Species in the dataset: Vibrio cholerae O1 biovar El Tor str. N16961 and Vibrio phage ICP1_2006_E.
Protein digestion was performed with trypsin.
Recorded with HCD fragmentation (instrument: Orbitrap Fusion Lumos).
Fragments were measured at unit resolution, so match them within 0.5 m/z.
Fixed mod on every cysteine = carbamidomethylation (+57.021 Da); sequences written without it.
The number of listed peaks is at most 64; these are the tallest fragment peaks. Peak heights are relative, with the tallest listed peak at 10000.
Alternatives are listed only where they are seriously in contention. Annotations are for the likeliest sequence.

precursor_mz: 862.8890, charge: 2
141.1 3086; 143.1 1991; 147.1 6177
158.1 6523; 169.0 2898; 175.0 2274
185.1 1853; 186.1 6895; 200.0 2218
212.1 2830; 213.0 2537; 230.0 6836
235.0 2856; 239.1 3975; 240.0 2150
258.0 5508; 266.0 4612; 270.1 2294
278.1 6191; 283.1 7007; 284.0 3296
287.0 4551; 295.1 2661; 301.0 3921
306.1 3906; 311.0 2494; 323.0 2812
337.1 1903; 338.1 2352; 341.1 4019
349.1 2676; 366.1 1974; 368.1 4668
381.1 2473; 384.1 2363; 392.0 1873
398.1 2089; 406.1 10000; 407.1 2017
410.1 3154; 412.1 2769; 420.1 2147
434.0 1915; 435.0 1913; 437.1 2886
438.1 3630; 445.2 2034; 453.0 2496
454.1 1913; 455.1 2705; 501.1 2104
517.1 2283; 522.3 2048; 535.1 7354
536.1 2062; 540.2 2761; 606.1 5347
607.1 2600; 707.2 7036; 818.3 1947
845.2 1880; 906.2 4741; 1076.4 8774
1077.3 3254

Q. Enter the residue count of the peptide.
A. The peptide has 17 residues.

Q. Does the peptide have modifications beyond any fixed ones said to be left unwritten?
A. Yes. Mods: oxidation on M8.

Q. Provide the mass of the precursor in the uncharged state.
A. In daltons, 1723.763, from (m/z − 1.00728) × 2.

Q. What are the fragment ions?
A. 147.1 -> y1 +K; 278.1 -> y2 +M; 349.1 -> y3 +A; 406.1 -> y4 +G; 535.1 -> y5 +E; 606.1 -> y6 +A; 707.2 -> y7 +T; 906.2 -> y9 +AQ; 186.1 -> b2 +NA; 517.1 -> y5-H2O; 818.3 -> y8-NH3; 169.0 -> b2-NH3; 283.1 -> b3-NH3; 398.1 -> b4-NH3; 455.1 -> b5-NH3; 158.1 -> a2; 407.1 -> y4+i; 536.1 -> y5+i; 607.1 -> y6+i

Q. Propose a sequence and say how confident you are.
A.
1. NANDGISM(+15.99)AQTAEGAMK (prob. 0.98)

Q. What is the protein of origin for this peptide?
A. Flagellin C (flaC, P0C6C5, Vibrio cholerae), residues 67 to 83.

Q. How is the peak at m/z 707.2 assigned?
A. The ion observed at m/z 707.2 is y7. It represents the last 7 residues (TAEGAMK), charge 1+.

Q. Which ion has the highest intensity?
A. m/z: 406.1 | Ion: y4 | Description: the last 4 residues (GAMK), charge 1+